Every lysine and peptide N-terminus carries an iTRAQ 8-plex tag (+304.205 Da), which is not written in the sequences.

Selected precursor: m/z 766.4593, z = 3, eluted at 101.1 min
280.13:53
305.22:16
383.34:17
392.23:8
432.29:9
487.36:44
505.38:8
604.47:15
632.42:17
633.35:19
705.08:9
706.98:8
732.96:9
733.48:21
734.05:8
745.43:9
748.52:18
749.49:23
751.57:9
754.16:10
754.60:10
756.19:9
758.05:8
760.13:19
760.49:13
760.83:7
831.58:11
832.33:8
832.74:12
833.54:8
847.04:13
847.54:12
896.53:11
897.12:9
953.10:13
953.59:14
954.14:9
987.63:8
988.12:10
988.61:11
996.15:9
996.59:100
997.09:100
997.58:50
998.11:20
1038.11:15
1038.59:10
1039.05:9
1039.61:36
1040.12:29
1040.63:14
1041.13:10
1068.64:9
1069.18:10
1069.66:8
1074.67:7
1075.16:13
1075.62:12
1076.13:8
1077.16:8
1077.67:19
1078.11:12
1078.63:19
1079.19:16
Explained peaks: 392.23 (b(1)); 432.29 (y(4)); 487.36 (b(2)-18); 505.38 (b(2)); 604.47 (b(3)); 632.42 (y(6)); 705.08 (y(11)^2); 732.96 (b(9)^2); 745.43 (y(7)); 831.58 (b(5)); 832.33 (y(8)); 847.04 (y(14)^2); 896.53 (y(15)^2); 953.10 (y(16)^2)
Peptide call: SLVNLGGSKSISISVAR with an M+1 precursor (confidence 90%)
Mods: only the fixed ones
Calculated mass: 2295.3736 Da
Intensity explained: 17%
From protein: Keratin, type II cytoskeletal 1 (KRT1, P04264)
Location: 66-82
Stretches of unproven order: N4-L5, G7-K9, S12-I13, S14-R17

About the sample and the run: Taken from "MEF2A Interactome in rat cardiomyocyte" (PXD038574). organism=Rattus norvegicus. Conditions of this sample: strain: Sprague Dawley; material: primary neonatal cardiomyocytes; treatment: anti-Flag immunoprecipitation; medium: DMEM/F12 with 10% fetal bovine serum; mixed conditions: 3 Flag-MEF2A transfected and 3 non-transfected control IPs. The digest was prepared with trypsin. Tandem mass spectra were obtained on Orbitrap Fusion by means of CID fragmentation. Expect fragment mass errors of up to 0.5 m/z.